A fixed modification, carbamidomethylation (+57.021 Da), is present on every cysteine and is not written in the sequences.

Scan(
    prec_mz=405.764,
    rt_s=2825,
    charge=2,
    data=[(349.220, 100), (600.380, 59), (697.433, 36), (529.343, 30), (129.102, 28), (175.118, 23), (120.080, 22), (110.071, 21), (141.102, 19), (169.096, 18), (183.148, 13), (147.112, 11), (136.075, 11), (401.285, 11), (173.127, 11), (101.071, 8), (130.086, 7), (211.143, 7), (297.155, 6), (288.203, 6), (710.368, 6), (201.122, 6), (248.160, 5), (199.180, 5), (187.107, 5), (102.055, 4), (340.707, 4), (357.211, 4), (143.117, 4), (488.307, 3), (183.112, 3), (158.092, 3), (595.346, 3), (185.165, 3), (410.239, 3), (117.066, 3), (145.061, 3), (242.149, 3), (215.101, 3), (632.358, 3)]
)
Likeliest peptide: LPAQLLR
ID confidence: confident, 99%
Share of listed intensity explained: 67%
Bond coverage: 6 of 6
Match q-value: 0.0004
Protein match: Amino acid transporter heavy chain SLC3A2 (SLC3A2, P08195)
Measured neutral mass: 809.513 Da
Peptide ends: one end was not made by the enzyme
Marked peaks: 101.07 immonium Q | 141.10 int. PA-28 | 158.09 y1-17 | 169.10 int. PA | 175.12 y1 | 183.15 a2 | 211.14 b2 | 242.15 int. QL | 288.20 y2 | 297.16 int. PAQ | 340.71 y6-17^2 | 349.22 y6^2 | 401.29 y3 | 410.24 b4 | 529.34 y4 | 600.38 y5 | 697.43 y6

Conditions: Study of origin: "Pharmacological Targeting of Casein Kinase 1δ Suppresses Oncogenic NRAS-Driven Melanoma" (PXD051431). Species: Homo sapiens. Sample details: material: cells; treatment: bait: FLAG-S-USP46; extract: tandem affinity purification (anti-FLAG then S-protein). The protein sample was treated with trypsin for digestion. Fragmentation: HCD; instrument: Q Exactive.